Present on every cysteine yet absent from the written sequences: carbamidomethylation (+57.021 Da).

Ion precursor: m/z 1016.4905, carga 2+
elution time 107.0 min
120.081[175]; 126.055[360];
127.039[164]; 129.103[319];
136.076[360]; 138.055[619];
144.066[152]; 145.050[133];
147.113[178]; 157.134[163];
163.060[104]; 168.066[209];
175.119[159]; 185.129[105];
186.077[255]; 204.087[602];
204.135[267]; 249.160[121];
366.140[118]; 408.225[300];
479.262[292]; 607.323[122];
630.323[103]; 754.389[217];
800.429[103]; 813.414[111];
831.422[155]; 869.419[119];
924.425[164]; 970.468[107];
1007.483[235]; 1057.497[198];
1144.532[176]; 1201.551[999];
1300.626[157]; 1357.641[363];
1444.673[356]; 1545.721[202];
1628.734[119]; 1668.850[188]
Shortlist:
* ALGSGTTSGVGSSTDFQAGFGK: 99%
Chemical formula: C86H134N24O33
Mass error: +5.9 ppm
Explained intensity: 59%
Backbone bonds with an ion: 16 of 21
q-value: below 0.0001
Protein: Wing disc-specific protein (CB10, Q8WPH2)
Measured neutral mass: 2030.966 Da
Order not fixed by the main ion series: A1-L2, G3-T6, G19-F20
Annotation: 120.08 = F immonium | 129.10 = y1-H2O+ | 147.11 = y1+ | 157.13 = a2+ | 185.13 = b2+ | 204.14 = y2+ | 408.23 = y4+ | 479.26 = y5+ | 607.32 = y6+ | 754.39 = y7+ | 813.41 = b10-H2O+ | 831.42 = b10+ | 869.42 = y8+ | 924.43 = y20++ | 970.47 = y9+ | 1007.48 = precursor-H2O++ | 1057.50 = y10+ | 1144.53 = y11+ | 1201.55 = y12+ | 1300.63 = y13+ | 1357.64 = y14+ | 1444.67 = y15+ | 1545.72 = y16+

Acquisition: Species: Bombyx mori. Cleavage enzyme: trypsin. Run on Q Exactive HF, fragmented with HCD.